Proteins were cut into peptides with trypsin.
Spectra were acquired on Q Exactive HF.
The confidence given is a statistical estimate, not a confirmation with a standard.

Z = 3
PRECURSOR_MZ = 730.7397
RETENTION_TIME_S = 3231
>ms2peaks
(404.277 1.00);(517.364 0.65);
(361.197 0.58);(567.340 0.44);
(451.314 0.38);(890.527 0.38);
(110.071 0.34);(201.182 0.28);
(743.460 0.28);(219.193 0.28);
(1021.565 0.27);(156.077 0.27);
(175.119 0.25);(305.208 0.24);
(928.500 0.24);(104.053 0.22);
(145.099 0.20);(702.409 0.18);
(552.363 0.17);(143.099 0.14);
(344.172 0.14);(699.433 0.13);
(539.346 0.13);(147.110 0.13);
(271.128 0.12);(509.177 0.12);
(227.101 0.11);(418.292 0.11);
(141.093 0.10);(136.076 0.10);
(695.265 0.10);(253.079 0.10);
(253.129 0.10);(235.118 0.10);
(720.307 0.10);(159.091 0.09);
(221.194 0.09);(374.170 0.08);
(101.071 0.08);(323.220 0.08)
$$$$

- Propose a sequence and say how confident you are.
  - (+304.21)-VIPEFMIQGGDFTK(+304.21), 0.99

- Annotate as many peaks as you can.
  101.071 immonium Q, 104.053 immonium M, 227.101 internal PE, 374.170 internal PEF, 404.277 b1+, 451.314 y1+, 517.364 b2+, 552.363 y2+, 699.433 y3+, 743.460 b4+, 890.527 b5+, 928.500 y6+, 1021.565 b6+

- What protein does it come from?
  Peptidyl-prolyl cis-trans isomerase (C7M84_000601, A0A3R7N980), residues 109 to 122.

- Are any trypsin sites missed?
  Missed cleavages: none.

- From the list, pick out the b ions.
  b1, b2, b4, b5 and b6.